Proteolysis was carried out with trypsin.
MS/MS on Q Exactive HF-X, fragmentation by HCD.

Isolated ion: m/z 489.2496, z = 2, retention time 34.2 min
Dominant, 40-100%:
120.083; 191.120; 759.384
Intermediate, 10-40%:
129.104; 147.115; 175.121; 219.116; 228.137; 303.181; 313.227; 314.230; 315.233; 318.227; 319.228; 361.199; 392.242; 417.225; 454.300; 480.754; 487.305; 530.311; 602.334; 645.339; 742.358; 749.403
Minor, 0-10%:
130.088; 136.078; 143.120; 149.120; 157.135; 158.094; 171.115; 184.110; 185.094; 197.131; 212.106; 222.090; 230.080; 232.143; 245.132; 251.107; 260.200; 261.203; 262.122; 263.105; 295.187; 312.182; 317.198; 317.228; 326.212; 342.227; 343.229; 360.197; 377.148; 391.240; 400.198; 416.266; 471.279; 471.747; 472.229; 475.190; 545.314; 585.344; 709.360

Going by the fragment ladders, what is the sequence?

Since the precursor at m/z 489.2496 has charge 2+, its neutral mass is 976.485 Da.

For the y series, read from the C-terminus and start from water plus a proton (19.018):
y1 175.121: +156.103 = R
y2 232.143: +57.022 = G
y3 303.181: +71.038 = A
y4 417.225: +114.044 = N
y5 530.311: +113.086 = L/I
y6 645.339: +115.028 = D
y7 759.384: +114.045 = N
What remains between the final y ion and the whole peptide (MH+)? 218.11 = a gap that fits A + F (order open)

That gives [218.11 Da]NDLNAGR; these steps do not settle the rest. L = Leu or Ile.

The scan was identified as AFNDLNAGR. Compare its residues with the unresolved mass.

AF accounts for the 218.11 gap (calc. 218.106).
Total: 976.473 Da calculated, 976.485 Da from the precursor.

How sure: very strong, 99%
Labelled peaks: 120.083 imm F; 158.094 y1-NH3; 175.121 y1; 191.120 a2; 219.116 b2; 228.137 int(LN); 230.080 int(ND); 232.143 y2; 262.122 int(FN); 303.181 y3; 377.148 int(FND); 400.198 y4-NH3; 417.225 y4; 530.311 y5; 645.339 y6; 742.358 y7-NH3; 759.384 y7